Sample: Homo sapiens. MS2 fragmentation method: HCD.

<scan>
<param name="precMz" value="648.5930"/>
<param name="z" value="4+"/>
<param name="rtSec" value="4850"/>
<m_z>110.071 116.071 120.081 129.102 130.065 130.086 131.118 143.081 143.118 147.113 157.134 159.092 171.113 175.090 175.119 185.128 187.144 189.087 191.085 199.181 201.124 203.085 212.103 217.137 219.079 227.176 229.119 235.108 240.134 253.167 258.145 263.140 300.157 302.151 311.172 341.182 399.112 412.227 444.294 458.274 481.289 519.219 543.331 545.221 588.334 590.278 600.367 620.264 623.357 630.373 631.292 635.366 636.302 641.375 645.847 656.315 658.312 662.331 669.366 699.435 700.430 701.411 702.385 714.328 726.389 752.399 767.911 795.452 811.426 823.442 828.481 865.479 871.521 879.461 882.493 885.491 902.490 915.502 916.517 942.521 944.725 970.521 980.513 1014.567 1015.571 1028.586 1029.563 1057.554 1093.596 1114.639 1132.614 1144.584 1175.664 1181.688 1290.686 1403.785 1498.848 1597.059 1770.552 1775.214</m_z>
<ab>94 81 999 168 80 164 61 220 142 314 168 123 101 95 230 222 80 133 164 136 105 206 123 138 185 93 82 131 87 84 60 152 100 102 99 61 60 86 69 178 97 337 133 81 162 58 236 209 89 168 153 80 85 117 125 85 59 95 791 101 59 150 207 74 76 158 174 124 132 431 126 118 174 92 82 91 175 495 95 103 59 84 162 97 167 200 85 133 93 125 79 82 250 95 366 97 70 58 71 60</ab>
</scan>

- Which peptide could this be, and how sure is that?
    STIRPNPGFSMLDFLSERPWIK, firm, 99%

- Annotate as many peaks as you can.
  immonium F 120.081; y1-H2O 129.102; y1-NH3 130.086; y1 147.113; immonium W 159.092; b2 189.087; int SM-CO 191.085; int LS 201.124; int PN 212.103; int SM 219.079; int LD 229.119; int FS 235.108; int PGF 302.151; b8++ 412.227; b4 458.274; int IRPN 481.289; y4 543.331; y9++ 588.334; a6 641.375; y10++ 645.847; b6 669.366; y5 699.435; y11++ 702.385; y12++ 767.911; a8 795.452; y13++ 811.426; b8 823.442; y6 828.481; y7 915.502; a9 942.521; b9 970.521; y8 1028.586; b10 1057.554; y9 1175.664; y10 1290.686; y11 1403.785

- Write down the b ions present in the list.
  b2, b4, b6, b8, b9 and b10.

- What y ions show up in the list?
  y1, y4, y5, y6, y7, y8, y9, y10, y11, y12 and y13.

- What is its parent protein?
  Adipocyte plasma membrane-associated protein (APMAP, Q9HDC9), residues 321 to 342.

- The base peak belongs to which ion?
  The ion observed at m/z 120.081 is immonium F. It represents the immonium ion of phenylalanine.